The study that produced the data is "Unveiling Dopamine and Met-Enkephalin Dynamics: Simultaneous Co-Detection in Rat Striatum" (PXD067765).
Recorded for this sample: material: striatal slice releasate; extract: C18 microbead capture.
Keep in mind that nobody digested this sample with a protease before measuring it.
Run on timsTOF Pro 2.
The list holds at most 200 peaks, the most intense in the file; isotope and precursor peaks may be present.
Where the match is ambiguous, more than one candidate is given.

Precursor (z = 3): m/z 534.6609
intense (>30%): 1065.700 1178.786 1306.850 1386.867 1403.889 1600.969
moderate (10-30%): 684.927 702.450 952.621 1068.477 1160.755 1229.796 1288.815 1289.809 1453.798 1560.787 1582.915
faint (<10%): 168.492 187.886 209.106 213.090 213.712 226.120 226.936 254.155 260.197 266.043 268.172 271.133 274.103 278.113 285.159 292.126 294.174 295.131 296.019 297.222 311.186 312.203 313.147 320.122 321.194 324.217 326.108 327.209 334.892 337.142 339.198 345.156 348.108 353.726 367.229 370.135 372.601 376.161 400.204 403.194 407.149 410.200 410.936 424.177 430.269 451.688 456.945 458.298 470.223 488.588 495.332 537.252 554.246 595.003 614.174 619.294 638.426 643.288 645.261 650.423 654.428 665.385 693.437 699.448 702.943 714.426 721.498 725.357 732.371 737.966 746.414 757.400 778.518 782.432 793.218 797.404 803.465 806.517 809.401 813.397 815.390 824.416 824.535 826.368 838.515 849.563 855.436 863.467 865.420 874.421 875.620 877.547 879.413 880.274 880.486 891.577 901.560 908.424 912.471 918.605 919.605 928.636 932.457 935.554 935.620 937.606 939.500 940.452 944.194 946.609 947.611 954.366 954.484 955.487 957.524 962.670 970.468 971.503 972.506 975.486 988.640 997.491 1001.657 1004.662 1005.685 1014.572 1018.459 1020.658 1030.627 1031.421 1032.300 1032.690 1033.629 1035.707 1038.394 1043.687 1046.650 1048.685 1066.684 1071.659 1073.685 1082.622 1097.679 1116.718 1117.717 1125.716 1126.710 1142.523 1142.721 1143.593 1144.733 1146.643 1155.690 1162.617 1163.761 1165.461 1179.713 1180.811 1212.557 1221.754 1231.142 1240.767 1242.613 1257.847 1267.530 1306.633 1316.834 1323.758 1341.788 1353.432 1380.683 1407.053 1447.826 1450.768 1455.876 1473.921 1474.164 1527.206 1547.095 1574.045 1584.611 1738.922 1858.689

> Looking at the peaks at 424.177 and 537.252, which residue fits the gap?
Gap of 113.075 observed, consistent with residue mass 113.084 for leucine or isoleucine (L/I).

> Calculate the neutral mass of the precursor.
In daltons, 1600.961, from (m/z − 1.00728) × 3.

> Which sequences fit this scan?
(-17.03)-QSPQLLPRKLPTLK (98%)

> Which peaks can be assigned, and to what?
260.197 is y2, 458.298 is y4, 952.621 is y8, 1065.700 is y9, 1178.786 is y10, 1306.850 is y11, 1403.889 is y12, 702.450 is y12^2+, 424.177 is b4, 537.252 is b5, 1455.876 is b13, 1048.685 is y9-NH3, 1160.755 is y10-H2O, 1288.815 is y11-H2O, 1289.809 is y11-NH3, 1386.867 is y12-NH3, 693.437 is y12-H2O^2+, 1473.921 is y13-NH3, 278.113 is b3-H2O, 407.149 is b4-NH3, 1014.572 is b9-NH3, 226.120 is int. PQ, 254.155 is int. PR, 313.147 is int. SPQ, 339.198 is int. PQL, 495.332 is int. LPRK, 702.943 is y12^2+ 13C